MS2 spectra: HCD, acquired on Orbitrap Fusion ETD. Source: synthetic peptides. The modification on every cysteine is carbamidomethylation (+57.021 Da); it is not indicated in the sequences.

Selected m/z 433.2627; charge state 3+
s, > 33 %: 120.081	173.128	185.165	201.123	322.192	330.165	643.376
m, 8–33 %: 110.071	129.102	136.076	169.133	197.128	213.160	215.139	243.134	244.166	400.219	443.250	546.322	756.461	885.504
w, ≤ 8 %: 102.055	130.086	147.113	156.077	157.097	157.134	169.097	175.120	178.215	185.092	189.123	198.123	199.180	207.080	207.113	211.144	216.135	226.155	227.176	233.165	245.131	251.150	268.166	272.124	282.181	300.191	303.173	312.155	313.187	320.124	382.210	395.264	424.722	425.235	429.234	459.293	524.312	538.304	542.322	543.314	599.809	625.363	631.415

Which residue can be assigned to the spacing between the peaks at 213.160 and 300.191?
Observed 87.031, residue mass 87.032, matched to serine (S).

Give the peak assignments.
147.11 y1 +K; 244.17 y2 +P; 459.29 y4 +SK; 546.32 y5 +S; 643.38 y6 +P; 322.19 y6^2; 756.46 y7 +I; 885.50 y8 +E; 543.31 y10^2 +SL; 213.16 b2 +LV; 300.19 b3 +S; 542.32 b5 +LE; 129.10 y1-H2O; 130.09 y1-NH3; 226.16 y2-H2O; 625.36 y6-H2O; 313.19 y6-H2O^2; 282.18 b3-H2O; 395.26 b4-H2O; 524.31 b5-H2O; 185.17 a2; 157.10 int PS-CO; 173.13 int SL-CO; 185.09 int PS; 198.12 int SK-H2O; 201.12 int SL; 211.14 int IP; 215.14 int LE-CO; 216.14 int SK; 243.13 int LE; 272.12 int PSS; 312.16 int SLE-H2O; 330.17 int SLE; 400.22 int PSSK; 429.23 int VSLE; 443.25 int SLEI; 102.06 immonium E

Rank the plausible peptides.
LVSLEIPSSKPK, probability 99%

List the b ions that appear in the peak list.
b2, b3 and b5.

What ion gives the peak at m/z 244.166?
m/z 244.166 = y2; the last 2 residues (PK), charge 1+.